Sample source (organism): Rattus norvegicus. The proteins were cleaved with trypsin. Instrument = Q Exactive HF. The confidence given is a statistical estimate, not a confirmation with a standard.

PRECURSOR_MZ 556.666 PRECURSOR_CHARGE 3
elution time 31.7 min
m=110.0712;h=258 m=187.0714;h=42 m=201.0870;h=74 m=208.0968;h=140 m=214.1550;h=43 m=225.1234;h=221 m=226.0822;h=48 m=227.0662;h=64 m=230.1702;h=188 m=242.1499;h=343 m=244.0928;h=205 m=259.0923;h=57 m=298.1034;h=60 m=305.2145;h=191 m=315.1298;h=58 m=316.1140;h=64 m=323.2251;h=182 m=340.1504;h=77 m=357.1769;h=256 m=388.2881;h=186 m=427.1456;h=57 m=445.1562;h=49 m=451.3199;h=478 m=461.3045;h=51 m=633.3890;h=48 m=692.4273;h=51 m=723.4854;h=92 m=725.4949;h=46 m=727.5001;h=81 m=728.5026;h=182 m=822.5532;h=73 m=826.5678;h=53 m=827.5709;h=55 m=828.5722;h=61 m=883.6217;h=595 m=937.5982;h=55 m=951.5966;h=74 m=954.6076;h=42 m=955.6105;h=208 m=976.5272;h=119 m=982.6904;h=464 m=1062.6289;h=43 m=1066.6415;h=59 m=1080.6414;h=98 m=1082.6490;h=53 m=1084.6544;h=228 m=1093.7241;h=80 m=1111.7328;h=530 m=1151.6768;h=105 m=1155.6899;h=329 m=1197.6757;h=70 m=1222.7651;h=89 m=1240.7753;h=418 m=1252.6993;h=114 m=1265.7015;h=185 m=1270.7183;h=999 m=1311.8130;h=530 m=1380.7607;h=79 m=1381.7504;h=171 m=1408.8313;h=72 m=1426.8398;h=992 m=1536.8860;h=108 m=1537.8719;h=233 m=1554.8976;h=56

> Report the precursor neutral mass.
It comes to 1666.976 Da, via (m/z − 1.00728) × 3.

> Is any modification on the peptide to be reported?
Reportable modification: yes; a TMTpro tag on K8 and a TMTpro tag on K9.

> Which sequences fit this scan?
LQDAEEVK[TMTpro]K[TMTpro] (confidence 0.99)

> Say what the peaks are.
int. DA (187.0714), int. AE (201.0870), a2 (214.1550), b2-NH3 (225.1234), b2 (242.1499), int. QD (244.0928), int. EE (259.0923), int. DAE-H2O (298.1034), intact tag (305.2145), int. QDA (315.1298), int. DAE (316.1140), b3-NH3 (340.1504), b3 (357.1769), int. DAEE (445.1562), y1 (451.3199), y2 (883.6217), y3 (982.6904), y4-H2O (1093.7241), y4 (1111.7328), y5-H2O (1222.7651), y5 (1240.7753), y6 (1311.8130), y7-H2O (1408.8313), y7 (1426.8398), y8-H2O (1536.8860), y8-NH3 (1537.8719), y8 (1554.8976)

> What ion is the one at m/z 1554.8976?
The ion y8 accounts for m/z 1554.8976: the last 8 residues (QDAEEVKK), charge 1+.

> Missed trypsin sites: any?
Yes, 1; the enzyme did not cut after K8.

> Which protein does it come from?
Kinesin heavy chain isoform 5C (Kif5c, P56536), residues 692 to 700.

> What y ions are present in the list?
y1, y2, y3, y4, y5, y6, y7 and y8.